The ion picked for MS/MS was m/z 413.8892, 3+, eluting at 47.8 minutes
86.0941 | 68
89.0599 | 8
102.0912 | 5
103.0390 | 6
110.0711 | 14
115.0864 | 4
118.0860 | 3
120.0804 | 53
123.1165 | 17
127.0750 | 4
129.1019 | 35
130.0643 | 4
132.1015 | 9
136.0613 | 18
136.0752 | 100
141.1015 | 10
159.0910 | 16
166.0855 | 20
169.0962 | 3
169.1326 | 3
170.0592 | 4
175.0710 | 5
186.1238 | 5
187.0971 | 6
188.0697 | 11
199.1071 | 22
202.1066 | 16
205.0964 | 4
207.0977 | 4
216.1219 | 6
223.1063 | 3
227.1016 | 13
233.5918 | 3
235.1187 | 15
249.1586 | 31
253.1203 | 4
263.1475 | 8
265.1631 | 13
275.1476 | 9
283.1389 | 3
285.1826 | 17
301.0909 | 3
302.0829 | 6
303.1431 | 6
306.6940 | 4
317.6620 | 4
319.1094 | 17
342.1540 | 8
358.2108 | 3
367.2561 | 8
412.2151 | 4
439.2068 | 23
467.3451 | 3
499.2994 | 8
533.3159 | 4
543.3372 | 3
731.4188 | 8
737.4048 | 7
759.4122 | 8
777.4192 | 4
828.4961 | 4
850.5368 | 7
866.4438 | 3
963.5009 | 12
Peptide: LYPEGKLPHW (prob. 0.99)
PTMs: none
Molecular formula: C61H86N14O14
Matched intensity: 38%
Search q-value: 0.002
Observed mass: 1238.646 Da
Fragment ions: 86.0941 is imm. L/I; 110.0711 is imm. H; 136.0752 is imm. Y; 159.0910 is imm. W; 205.0964 is y1; 249.1586 is a2; 342.1540 is y2; 412.2151 is internal PEGK; 439.2068 is y3; 737.4048 is y6; 866.4438 is y7; 963.5009 is y8

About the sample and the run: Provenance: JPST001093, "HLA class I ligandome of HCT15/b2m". The sample originates from Homo sapiens. These peptides were analyzed without prior protease digestion. Mass spectrometer used: Q Exactive.